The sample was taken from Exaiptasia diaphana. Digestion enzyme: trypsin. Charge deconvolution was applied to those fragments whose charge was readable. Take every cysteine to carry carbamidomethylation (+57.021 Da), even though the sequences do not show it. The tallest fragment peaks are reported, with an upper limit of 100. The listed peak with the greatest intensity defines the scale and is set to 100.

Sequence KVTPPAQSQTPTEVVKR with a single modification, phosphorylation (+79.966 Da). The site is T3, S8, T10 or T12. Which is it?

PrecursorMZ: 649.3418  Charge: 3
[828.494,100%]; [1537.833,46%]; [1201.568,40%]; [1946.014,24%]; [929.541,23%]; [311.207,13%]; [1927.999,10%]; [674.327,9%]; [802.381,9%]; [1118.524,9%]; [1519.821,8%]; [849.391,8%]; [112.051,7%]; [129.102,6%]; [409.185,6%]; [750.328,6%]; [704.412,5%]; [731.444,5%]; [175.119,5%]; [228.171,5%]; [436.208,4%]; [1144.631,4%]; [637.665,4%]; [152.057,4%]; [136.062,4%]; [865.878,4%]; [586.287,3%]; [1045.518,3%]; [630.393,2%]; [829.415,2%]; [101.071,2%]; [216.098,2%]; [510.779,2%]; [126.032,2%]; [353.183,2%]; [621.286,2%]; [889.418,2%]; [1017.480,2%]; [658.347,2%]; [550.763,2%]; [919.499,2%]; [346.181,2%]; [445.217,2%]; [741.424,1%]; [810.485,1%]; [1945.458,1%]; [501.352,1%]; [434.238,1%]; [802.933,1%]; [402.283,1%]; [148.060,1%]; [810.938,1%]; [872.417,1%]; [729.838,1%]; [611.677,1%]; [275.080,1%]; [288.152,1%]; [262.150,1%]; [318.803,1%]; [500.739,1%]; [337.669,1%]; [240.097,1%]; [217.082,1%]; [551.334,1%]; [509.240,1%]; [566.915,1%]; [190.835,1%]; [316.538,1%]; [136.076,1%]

The modified residue is T3: KVT(ph)PPAQSQTPTEVVKR. What is seen for b3 at 409.185, b7 at 802.381 and y14 at 1537.833 fits T3 and does not fit S8. b7 at 802.381, y8 at 929.541 and y14 at 1537.833 can be matched with the modification on T3, but not with it on T10. The site that agrees with y7 at 828.494, y8 at 929.541 and y14 at 1537.833 is T3 and not T12.

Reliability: very high
Ion assignments:
101.071 → Imm-Q
175.119 → y1
216.098 → internal-QS
228.171 → b2
311.207 → b3-H3PO4
337.669 → b6++
402.283 → y3
409.185 → b3
436.208 → b8-H2O++
445.217 → b8++
501.352 → y4
509.240 → b9++
510.779 → b10-H3PO4++
550.763 → b10-H2O++
630.393 → y5
674.327 → b6
704.412 → b7-H3PO4
731.444 → y6
802.381 → b7
810.485 → y7-H2O
810.938 → y15-H3PO4++
828.494 → y7
889.418 → b8
919.499 → b9-H3PO4
929.541 → y8
1017.480 → b9
1118.524 → b10
1144.631 → y10
1519.821 → y14-H2O
1537.833 → y14
1946.014 → parent